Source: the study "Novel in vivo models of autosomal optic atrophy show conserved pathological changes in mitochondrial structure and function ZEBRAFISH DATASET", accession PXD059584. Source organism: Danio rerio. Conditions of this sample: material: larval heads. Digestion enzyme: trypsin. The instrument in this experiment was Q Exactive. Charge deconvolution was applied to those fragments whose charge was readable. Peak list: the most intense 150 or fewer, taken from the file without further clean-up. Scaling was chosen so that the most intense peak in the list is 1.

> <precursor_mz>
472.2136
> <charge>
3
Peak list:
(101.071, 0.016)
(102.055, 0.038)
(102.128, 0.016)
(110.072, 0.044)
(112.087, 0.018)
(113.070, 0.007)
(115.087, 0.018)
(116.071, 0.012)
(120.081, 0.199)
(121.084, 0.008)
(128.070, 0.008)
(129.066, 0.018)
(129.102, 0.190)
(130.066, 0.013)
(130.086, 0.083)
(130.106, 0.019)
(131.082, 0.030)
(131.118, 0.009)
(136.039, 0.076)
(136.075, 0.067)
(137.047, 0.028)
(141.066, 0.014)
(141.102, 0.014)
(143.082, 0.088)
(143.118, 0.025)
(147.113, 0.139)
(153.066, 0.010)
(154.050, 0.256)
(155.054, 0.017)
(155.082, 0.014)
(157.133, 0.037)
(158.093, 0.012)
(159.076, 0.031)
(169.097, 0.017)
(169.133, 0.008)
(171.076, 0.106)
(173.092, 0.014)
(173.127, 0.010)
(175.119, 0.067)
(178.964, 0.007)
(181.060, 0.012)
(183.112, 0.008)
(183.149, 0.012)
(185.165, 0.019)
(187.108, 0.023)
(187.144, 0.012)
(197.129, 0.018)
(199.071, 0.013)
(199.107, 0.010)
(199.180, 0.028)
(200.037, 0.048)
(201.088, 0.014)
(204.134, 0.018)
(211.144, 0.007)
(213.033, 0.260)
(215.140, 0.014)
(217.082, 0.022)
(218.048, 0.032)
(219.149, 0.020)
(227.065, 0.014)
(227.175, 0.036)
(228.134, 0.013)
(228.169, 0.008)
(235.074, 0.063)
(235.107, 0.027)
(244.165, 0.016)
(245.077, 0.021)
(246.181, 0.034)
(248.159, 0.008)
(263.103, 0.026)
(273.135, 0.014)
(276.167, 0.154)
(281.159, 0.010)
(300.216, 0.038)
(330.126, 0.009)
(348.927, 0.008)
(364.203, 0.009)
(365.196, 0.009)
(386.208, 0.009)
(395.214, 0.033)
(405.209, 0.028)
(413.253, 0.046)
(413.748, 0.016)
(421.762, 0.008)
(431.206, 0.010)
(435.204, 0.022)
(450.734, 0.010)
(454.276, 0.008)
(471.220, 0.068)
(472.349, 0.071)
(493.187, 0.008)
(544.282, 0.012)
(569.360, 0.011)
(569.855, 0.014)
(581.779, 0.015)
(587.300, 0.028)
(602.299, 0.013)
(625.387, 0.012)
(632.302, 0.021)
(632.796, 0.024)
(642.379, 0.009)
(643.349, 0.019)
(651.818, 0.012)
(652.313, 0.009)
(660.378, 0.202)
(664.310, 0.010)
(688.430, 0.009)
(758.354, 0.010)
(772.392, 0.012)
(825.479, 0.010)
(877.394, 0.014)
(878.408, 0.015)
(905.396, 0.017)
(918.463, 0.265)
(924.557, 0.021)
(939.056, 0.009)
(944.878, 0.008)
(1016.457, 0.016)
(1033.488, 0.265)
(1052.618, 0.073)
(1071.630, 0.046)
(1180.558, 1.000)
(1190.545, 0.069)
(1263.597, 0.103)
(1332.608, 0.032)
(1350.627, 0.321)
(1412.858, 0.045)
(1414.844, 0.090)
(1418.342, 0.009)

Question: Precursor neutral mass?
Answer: 1413.619 Da, obtained as 3 × (m/z − 1.00728).

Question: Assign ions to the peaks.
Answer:
- 175.119: y1 +R
- 276.167: y2 +T
- 405.209: y3 +E
- 281.159: y4^2+ +R
- 660.378: y5 +V
- 395.214: y6^2+ +E
- 918.463: y7 +E
- 1033.488: y8 +D
- 1180.558: y9 +F
- 235.074: b2 +SM[+15.9949]
- 158.093: y1-17
- 544.282: y4-17
- 643.349: y5-17
- 772.392: y6-17
- 386.208: y6-18^2+
- 450.734: y7-18^2+
- 1016.457: y8-17
- 581.779: y9-18^2+
- 1263.597: y10-64
- 171.076: b2-64
- 217.082: int(DE-28)
- 227.065: int(DE-18)
- 235.107: int(FD-28)
- 245.077: int(DE)
- 263.103: int(FD)
- 102.055: immonium E
- 112.087: immonium R-17
- 120.081: immonium F
- 121.084: immonium F isotope

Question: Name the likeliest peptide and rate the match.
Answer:
- SM[+15.9949]FDEEVRETR [99%]

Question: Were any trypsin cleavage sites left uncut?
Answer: 1, on the C-terminal side of R8.

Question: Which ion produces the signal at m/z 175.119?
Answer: m/z 175.119 represents y1, namely the last residue (R), charge 1+.

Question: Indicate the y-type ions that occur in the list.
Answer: y1, y2, y3, y4, y5, y6, y7, y8 and y9.